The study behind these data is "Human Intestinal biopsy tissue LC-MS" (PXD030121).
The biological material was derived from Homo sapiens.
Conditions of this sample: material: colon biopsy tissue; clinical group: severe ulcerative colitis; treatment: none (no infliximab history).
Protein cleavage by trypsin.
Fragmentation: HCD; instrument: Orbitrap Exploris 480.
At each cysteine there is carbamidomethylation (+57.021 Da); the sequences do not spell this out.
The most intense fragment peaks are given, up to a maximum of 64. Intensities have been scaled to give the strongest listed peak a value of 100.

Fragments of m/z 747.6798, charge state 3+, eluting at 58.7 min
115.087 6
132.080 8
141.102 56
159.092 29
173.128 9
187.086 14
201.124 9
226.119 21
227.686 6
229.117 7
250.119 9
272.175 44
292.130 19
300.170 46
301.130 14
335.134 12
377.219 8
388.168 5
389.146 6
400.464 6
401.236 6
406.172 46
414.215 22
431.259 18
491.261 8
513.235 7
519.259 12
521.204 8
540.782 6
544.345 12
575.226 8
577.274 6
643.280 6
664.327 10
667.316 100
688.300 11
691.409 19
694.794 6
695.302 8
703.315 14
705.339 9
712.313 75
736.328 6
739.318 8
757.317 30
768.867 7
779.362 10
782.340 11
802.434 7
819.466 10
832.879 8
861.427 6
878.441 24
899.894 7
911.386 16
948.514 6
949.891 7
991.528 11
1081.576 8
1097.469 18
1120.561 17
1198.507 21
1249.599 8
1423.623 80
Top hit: IWNYGAIPQTWEDPGHNDK
How sure: 0.99
Chemical formula: C102H141N27O31
Mass error: -5.0 ppm
Bond coverage: 11 of 18
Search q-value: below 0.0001
Source protein: Inorganic pyrophosphatase (PPA1, Q15181)
Residues: 91-109
Taxon: Homo sapiens
Peptide ends: one end was not made by the enzyme
Order not fixed by the main ion series: I1-W2, G5-A6, P8-Q9, P14-G15, H16-K19
Annotated peaks:
115.087 6 ?
132.080 8 ?
141.102 56 ?
159.092 29 Imm-W
173.128 9 ?
187.086 14 ?
201.124 9 ?
226.119 21 internal PQ
227.686 6 ?
229.117 7 ?
250.119 9 ?
272.175 44 a2
292.130 19 internal YGA
300.170 46 b2
301.130 14 internal WN
335.134 12 internal NYG
377.219 8 ?
388.168 5 ?
389.146 6 ?
400.464 6 ?
401.236 6 ?
406.172 46 internal NYGA
414.215 22 b3
431.259 18 ?
491.261 8 ?
513.235 7 y4
519.259 12 ?
521.204 8 ?
540.782 6 ?
544.345 12 ?
575.226 8 ?
577.274 6 b4
643.280 6 ?
664.327 10 ?
667.316 100 y6
688.300 11 b6-NH3
691.409 19 ?
694.794 6 ?
695.302 8 ?
703.315 14 y12-H2O++
705.339 9 b6
712.313 75 y12++
736.328 6 ?
739.318 8 ?
757.317 30 internal PQTWED
768.867 7 y13++
779.362 10 ?
782.340 11 y7
802.434 7 ?
819.466 10 ?
832.879 8 y15++
861.427 6 ?
878.441 24 ?
899.894 7 ?
911.386 16 y8
948.514 6 ?
949.891 7 ?
991.528 11 ?
1081.576 8 ?
1097.469 18 y9
1120.561 17 ?
1198.507 21 y10
1249.599 8 ?
1423.623 80 y12